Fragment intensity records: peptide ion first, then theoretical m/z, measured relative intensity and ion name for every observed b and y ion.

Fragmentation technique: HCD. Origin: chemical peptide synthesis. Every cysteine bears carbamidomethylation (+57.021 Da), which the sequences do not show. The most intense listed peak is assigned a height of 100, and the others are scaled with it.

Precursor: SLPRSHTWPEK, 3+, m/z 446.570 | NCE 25
147.113 7 y1+
187.108 2 y3++
201.123 10 b2+
330.671 2 y5++
339.688 3 b6++
373.208 13 y3+
390.212 3 b7++
483.251 3 b8++
520.767 1 y8++
559.287 3 y4+
569.294 100 y9++
596.299 5 b10++
660.335 3 y5+
678.368 4 b6+
779.416 1 b7+
965.495 2 b8+

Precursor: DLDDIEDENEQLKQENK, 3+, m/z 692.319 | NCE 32
147.113 16 y1+
229.118 100 b2+
261.156 40 y2+
344.145 53 b3+
390.198 17 y3+
459.172 48 b4+
508.772 2 y8++
518.257 32 y4+
565.794 11 y9++
572.256 5 b5+
630.315 21 y10++
646.352 41 y5+
687.828 36 y11++
752.350 80 y12++
759.436 23 y6+
808.892 30 y13++
866.405 24 y14++
887.495 17 y7+
923.919 60 y15++
1016.537 14 y8+
1130.580 18 y9+
1259.623 8 y10+
1374.650 15 y11+
1503.692 8 y12+

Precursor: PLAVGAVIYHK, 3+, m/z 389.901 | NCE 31
147.113 23 y1+
211.144 32 b2+
280.663 19 y4++
282.181 52 b3+
284.172 85 y2+
330.197 14 y5++
381.250 18 b4+
394.227 5 y7++
438.271 40 b5+
443.761 8 y8++
447.235 100 y3+
509.308 88 b6+
560.319 98 y4+
608.377 12 b7+
659.388 24 y5+
730.425 4 y6+
787.446 37 y7+
886.515 6 y8+

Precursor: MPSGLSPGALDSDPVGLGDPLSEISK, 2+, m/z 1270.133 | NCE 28
147.113 3 y1+
234.145 10 y2+
316.133 1 b3+
347.229 9 y3+
476.271 7 y4+
563.304 13 y5+
573.270 100 b6+
670.323 3 b7+
676.388 1 y6+
727.344 4 b8+
773.440 69 y7+
798.381 14 b9+
871.446 2 y17++
888.467 5 y8+
911.466 10 b10+
945.489 31 y9+
984.002 65 y20++
1026.492 5 b11+
1027.518 2 y21++
1058.573 6 y10+
1112.571 1 y23++
1113.525 3 b12+
1115.594 31 y11+
1214.663 2 y12+
1228.551 11 b13+
1311.715 61 y13+
1424.673 7 b15+
1426.742 7 y14+
1481.694 2 b16+
1513.774 13 y15+
1594.778 4 b17+
1628.801 10 y16+
1741.885 7 y17+
1766.827 3 b19+
1812.923 2 y18+
1869.944 2 y19+
1966.997 32 y20+

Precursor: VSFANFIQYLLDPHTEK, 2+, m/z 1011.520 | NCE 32
147.113 3 y1+
187.108 3 b2+
276.155 1 y2+
334.176 5 b3+
377.203 16 y3+
405.213 6 b4+
514.262 9 y4+
519.256 3 b5+
558.290 1 y9++
611.315 100 y5+
666.325 7 b6+
726.342 8 y6+
779.409 2 b7+
839.426 6 y7+
844.936 1 y14++
907.467 1 b8+
952.510 7 y8+
1070.531 1 b9+
1115.573 9 y9+
1183.615 1 b10+
1243.632 7 y10+
1356.716 8 y11+
1411.726 1 b12+
1503.784 3 y12+
1617.827 2 y13+
1688.864 1 y14+
1835.933 1 y15+

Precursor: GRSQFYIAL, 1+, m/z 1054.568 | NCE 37
214.130 84 b2+
301.162 100 b3+
429.220 66 b4+
739.352 59 b6+

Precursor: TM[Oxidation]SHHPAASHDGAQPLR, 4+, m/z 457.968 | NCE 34
175.119 32 y1+
193.132 13 y3++
288.203 8 y2+
385.256 100 y3+
396.833 14 b11+++
407.211 34 y12+++
415.840 12 b12+++
447.233 27 y8++
452.897 14 y13+++
473.181 16 b4+
490.749 17 y9++
498.583 7 y14+++
513.314 28 y4+
526.268 21 y10++
527.594 24 y15+++
561.786 29 y11++
576.606 17 y16+++
584.352 12 y5+
610.313 63 y12++
623.257 12 b12++
641.373 51 y6+
678.842 15 y13++
756.400 34 y7+

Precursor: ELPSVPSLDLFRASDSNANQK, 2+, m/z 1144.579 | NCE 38
147.113 17 y1+
243.134 76 b2+
275.171 20 y2+
340.187 13 b3+
389.214 38 y3+
427.219 16 b4+
460.251 19 y4+
526.287 17 b5+
574.294 5 y5+
661.326 27 y6+
776.353 8 y7+
863.385 7 y8+
881.940 28 y16++
934.422 13 y9+
1023.516 11 y19++
1090.524 6 y10+
1237.592 8 y11+
1350.676 54 y12+
1465.703 13 y13+
1578.787 6 y14+
1627.833 8 b15+
1665.819 10 y15+
1762.872 100 y16+

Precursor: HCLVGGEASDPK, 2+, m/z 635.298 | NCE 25
147.113 1 y1+
244.166 100 y2+
298.097 26 b2+
359.193 1 y3+
411.181 8 b3+
446.225 1 y4+
510.249 12 b4+
517.262 3 y5+
566.769 5 y11++
567.271 6 b5+
624.292 1 b6+
703.326 2 y7+
753.335 4 b7+
760.347 14 y8+
824.372 2 b8+
859.416 13 y9+
911.404 1 b9+
972.500 21 y10+
1026.431 93 b10+
1132.530 14 y11+

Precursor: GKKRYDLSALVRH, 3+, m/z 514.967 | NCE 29
156.077 42 y1+
156.593 1 y2++
186.124 21 b2+
206.127 3 y3++
235.664 2 b4++
262.669 20 y4++
298.187 18 y5++
312.178 16 y2+
317.195 3 b5++
341.703 23 y6++
374.709 83 b6++
398.245 12 y7++
411.246 66 y3+
431.251 82 b7++
455.759 1 y8++
470.320 2 b4+
474.767 70 b8++
510.285 75 b9++
524.330 80 y4+
566.827 34 b10++
595.367 77 y5+
615.341 14 y10++
616.362 8 b11++
633.383 2 b5+
679.389 100 y11++
682.399 70 y6+
694.412 45 b12++
748.410 23 b6+
795.484 24 y7+
861.494 11 b7+
910.510 2 y8+
948.526 4 b8+
1019.563 7 b9+
1073.574 1 y9+
1132.647 1 b10+

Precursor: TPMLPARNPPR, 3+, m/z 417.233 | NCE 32
175.119 5 y1+
185.116 1 y3++
199.108 4 b2+
272.172 1 y2+
320.188 1 y5++
330.148 1 b3+
355.706 1 y6++
369.224 6 y3+
384.215 3 b7++
404.233 50 y7++
441.237 1 b8++
443.232 1 b4+
460.775 51 y8++
483.267 3 y4+
526.295 100 y9++
574.821 31 y10++
710.406 1 y6+
807.458 2 y7+
920.542 1 y8+